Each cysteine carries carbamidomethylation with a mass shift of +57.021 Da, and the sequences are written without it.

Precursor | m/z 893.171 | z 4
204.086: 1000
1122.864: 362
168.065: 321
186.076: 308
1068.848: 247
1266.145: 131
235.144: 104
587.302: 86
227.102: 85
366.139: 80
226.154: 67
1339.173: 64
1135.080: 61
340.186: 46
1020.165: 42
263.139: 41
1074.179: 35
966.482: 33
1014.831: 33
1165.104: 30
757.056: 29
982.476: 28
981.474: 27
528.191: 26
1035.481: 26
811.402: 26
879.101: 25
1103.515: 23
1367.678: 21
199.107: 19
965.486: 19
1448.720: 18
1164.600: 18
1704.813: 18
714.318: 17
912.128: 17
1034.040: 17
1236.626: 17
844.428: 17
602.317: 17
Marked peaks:
  587.302 y5+
  263.139 b2+
  602.317 b5+
  1034.040 b19++
  235.144 a2+
  168.065 HexNAc-2H2O oxonium
  186.076 HexNAc-H2O oxonium
  204.086 HexNAc oxonium
  366.139 HexHexNAc oxonium
  528.191 Hex2HexNAc oxonium
  844.428 Y1+++
  912.128 Y2+++
  1020.165 Y4+++
  1074.179 Y5+++
  1164.600 Y0++
  1266.145 Y1++
  1339.173 Y1+Fuc++
  1367.678 Y2++
  1448.720 Y3++
  199.107 int PE-CO
  226.154 int PK
  227.102 int PE
  340.186 int PEL
  1165.104 Y0++ 13C
Best match: VYPELPKPSISSN[Glycan:HexNAc3Hex3Fuc1]NSKPVEDK
Confidence in the match: 0.90
PTMs: an N-glycan of composition HexNAc3Hex3Fuc1 on N13
Intensity explained: 72%

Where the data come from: Proteins were subjected to digestion with trypsin. Fragmented using HCD.